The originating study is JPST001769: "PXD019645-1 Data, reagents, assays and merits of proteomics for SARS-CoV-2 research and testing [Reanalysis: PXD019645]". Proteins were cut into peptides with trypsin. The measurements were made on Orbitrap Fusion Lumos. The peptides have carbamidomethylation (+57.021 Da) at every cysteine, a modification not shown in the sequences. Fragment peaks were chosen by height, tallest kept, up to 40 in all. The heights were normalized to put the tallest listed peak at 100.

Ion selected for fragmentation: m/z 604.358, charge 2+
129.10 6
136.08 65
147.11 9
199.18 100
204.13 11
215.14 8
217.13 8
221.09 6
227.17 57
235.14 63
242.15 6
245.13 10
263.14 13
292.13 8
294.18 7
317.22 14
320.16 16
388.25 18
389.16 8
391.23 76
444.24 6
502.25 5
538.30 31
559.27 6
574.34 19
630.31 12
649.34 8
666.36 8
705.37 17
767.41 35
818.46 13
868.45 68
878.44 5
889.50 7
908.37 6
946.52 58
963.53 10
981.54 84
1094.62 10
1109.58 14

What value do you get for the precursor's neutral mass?
The expression (m/z − 1.00728) × 2 evaluates to 1206.701 Da.

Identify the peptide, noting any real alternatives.
LLLTTQFPFK, probability 0.99

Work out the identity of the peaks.
y1-H2O+ at 129.10, y1+ at 147.11, a2+ at 199.18, internal LT at 215.14, internal FP-CO at 217.13, b2+ at 227.17, internal FP at 245.13, y2+ at 294.18, y3+ at 391.23, y4+ at 538.30, y5-NH3+ at 649.34, y5+ at 666.36, y6+ at 767.41, y7+ at 868.45, y8-H2O+ at 963.53, y8+ at 981.54, y9+ at 1094.62

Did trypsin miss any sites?
There are none.

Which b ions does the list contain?
b2.

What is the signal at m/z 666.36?
It is y5+ at m/z 666.36: the last 5 residues (QFPFK), charge 1+.

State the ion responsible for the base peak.
m/z 199.18 is a2+: the first 2 residues (LL), charge 1+, minus CO.